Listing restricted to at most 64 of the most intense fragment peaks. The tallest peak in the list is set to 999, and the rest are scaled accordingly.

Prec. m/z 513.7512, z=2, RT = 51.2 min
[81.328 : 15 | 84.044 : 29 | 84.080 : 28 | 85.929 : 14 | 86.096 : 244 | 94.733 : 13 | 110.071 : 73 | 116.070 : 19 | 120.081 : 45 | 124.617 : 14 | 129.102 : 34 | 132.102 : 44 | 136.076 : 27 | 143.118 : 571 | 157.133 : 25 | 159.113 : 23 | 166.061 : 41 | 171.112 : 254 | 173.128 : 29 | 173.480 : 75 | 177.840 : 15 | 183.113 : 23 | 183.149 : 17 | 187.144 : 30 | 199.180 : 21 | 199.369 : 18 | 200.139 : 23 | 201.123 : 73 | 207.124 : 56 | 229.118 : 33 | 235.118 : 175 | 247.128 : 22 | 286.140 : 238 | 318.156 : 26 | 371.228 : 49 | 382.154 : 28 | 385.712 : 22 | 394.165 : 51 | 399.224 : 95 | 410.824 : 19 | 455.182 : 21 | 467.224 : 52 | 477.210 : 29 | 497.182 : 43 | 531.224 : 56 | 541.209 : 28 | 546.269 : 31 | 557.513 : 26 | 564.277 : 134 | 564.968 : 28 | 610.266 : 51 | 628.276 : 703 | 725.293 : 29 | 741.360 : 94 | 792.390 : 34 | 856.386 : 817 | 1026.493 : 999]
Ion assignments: 86.096 = imm. L/I | 110.071 = imm. H | 132.102 = y1 | 143.118 = a2 | 171.112 = b2 | 207.124 = internal PH-CO | 229.118 = y2-H2O | 235.118 = internal PH | 247.128 = y2 | 286.140 = b3 | 371.228 = a4 | 382.154 = internal PHM(ox) | 394.165 = y3 | 399.224 = b4 | 467.224 = y4-CH4SO | 497.182 = internal PHM(ox)D | 531.224 = y4 | 564.277 = y5-CH4SO | 610.266 = y5-H2O | 628.276 = y5 | 741.360 = y6 | 792.390 = y7-CH4SO | 856.386 = y7 | 1026.493 = precursor
Best hit: AVDIPHM(ox)DI, probability 99%
Calculated monoisotopic mass: 1025.4852 Da; Matched intensity: 84%; Bonds covered: 7 of 8; From protein: Large ribosomal subunit protein uL1 (RPL10A, P62906); Measured neutral mass: 1025.488 Da

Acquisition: The biological material was derived from Homo sapiens. Sample details: run type: fraction series; strain: SK-N-MC expressing HLA-A*02:01; material: cells; health: Ewing sarcoma; treatment: untreated; extract: HLA class I peptides (bb7.2 immunoprecipitation); fraction: 4. These peptides were analyzed without prior protease digestion. Instrument used: Orbitrap Fusion.